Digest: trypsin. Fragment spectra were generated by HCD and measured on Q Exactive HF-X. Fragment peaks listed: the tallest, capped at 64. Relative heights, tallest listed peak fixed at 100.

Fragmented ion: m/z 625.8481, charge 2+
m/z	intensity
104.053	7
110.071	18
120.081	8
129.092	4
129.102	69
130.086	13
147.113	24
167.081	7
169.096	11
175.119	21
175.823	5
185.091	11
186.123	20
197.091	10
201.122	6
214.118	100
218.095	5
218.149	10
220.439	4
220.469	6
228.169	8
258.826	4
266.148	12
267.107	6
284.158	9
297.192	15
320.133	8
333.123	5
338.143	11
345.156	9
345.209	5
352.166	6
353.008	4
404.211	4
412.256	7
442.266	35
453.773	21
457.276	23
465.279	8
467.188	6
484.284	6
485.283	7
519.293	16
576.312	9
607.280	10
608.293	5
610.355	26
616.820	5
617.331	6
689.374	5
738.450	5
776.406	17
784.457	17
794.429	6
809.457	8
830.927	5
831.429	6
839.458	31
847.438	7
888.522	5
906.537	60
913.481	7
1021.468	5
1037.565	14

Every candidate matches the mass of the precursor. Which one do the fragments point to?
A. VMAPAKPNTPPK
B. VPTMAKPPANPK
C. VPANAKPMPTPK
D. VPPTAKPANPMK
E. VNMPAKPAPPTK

E fits best.

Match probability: 0.99
What each peak is: 147.113 = y1, 345.209 = y3, 442.266 = y4, 610.355 = y6, 738.450 = y7, 906.537 = y9, 453.773 = y9^2, 519.293 = y10^2, 576.312 = y11^2, 214.118 = b2, 345.156 = b3, 129.102 = y1-H2O, 130.086 = y1-NH3, 888.522 = y9-H2O, 197.091 = b2-NH3, 186.123 = a2, 617.331 = p-NH3^2, 169.096 = int. PA, 266.148 = int. PAP, 297.192 = int. PAK, 465.279 = int. PAKPA, 104.053 = imm(M)